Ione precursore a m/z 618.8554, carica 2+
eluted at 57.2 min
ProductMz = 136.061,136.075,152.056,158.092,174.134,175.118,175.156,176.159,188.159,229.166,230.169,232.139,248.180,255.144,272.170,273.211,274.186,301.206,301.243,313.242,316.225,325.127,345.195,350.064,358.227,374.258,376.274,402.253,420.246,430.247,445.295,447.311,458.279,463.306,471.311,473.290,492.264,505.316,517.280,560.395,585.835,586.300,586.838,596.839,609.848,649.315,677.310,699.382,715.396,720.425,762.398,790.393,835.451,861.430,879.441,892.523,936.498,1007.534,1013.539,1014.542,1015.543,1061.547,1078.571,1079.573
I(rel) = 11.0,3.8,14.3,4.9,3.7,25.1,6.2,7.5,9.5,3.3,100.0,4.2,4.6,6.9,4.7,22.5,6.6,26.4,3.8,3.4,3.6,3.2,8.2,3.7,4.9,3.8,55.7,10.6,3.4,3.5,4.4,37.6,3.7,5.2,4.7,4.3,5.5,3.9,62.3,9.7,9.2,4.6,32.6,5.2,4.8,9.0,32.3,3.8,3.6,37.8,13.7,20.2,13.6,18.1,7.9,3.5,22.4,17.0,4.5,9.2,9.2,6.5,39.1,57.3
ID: [+229.1629]-ATDC[+57.0215]IAK[+229.1629] (confidence 0.99)
Elemental formula: C47[13C]8H95N11[15N]2O16S
Theoretical neutral mass: 1235.6950 Da
Error: +1.0 ppm
Matched intensity: 56%
Cleavages seen: 6 of 6
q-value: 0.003
From protein: Alpha-2-HS-glycoprotein (AHSG, P12763)
Position in protein: 205-211
Taxon: Bos taurus
Fragment ions: intact tag at 230.17; a1+ at 273.21; b1+ at 301.21; a2+ at 374.26; y1+ at 376.27; b2+ at 402.25; y2+ at 447.31; b3+ at 517.28; y3+ at 560.40; parent-H2O++ at 609.85; a4+ at 649.32; b4+ at 677.31; y4+ at 720.43; a5+ at 762.40; b5+ at 790.39; y5+ at 835.45; b6+ at 861.43; y6+ at 936.50

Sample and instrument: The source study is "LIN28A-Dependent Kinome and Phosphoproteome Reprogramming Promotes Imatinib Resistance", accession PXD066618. The specimen is from Homo sapiens. Conditions of this sample: material: cells; medium: IMDM with GlutaMAX and 10% fetal bovine serum; extract: pSer/pThr phosphopeptides (Ti4+-IMAC). Proteins were digested with trypsin. How were the spectra acquired? On Q Exactive Plus, using HCD.